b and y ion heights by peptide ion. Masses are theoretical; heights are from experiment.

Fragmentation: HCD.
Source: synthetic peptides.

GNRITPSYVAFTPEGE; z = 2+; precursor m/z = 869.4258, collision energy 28
148.060 / 1% (y1)
205.082 / 1% (y2)
334.124 / 3% (y3)
431.177 / 100% (y4)
441.257 / 2% (b4)
445.230 / 2% (b8(2+))
494.764 / 6% (b9(2+))
530.283 / 10% (b10(2+))
532.225 / 26% (y5)
542.305 / 11% (b5)
603.817 / 4% (b11(2+))
654.341 / 7% (b12(2+))
679.293 / 2% (y6)
726.389 / 1% (b7)
750.330 / 2% (y7)
849.399 / 1% (y8)
889.453 / 6% (b8)
988.521 / 14% (b9)
1059.558 / 14% (b10)
1196.547 / 2% (y11)
1206.627 / 18% (b11)
1307.674 / 43% (b12)

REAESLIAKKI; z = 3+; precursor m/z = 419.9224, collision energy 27
132.102 / 8% (y1)
230.168 / 6% (y4(2+))
260.197 / 31% (y2)
286.151 / 3% (b2)
286.710 / 27% (y5(2+))
287.135 / 6% (b5(2+))
343.252 / 7% (y6(2+))
343.677 / 1% (b6(2+))
357.188 / 10% (b3)
386.768 / 7% (y7(2+))
388.292 / 17% (y3)
459.329 / 70% (y4)
486.231 / 32% (b4)
563.833 / 17% (b10(2+))
572.413 / 65% (y5)
573.263 / 92% (b5)
685.497 / 6% (y6)
686.347 / 100% (b6)
772.529 / 4% (y7)
799.431 / 11% (b7)
870.468 / 7% (b8)
998.563 / 3% (b9)

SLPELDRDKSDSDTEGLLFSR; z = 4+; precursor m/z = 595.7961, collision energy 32
175.119 / 14% (y1)
201.123 / 22% (b2)
205.113 / 1% (y3(2+))
261.655 / 10% (y4(2+))
262.151 / 22% (y2)
409.219 / 100% (y3)
411.229 / 2% (y7(2+))
522.303 / 91% (y4)
635.388 / 11% (y5)
692.409 / 47% (y6)
727.354 / 39% (y19(3+))
729.839 / 4% (b13(2+))
821.452 / 8% (y7)
873.395 / 15% (b16(2+))
920.937 / 2% (y16(2+))
922.499 / 6% (y8)
929.937 / 4% (b17(2+))
977.479 / 5% (y17(2+))
1042.000 / 4% (y18(2+))
1124.558 / 2% (y10)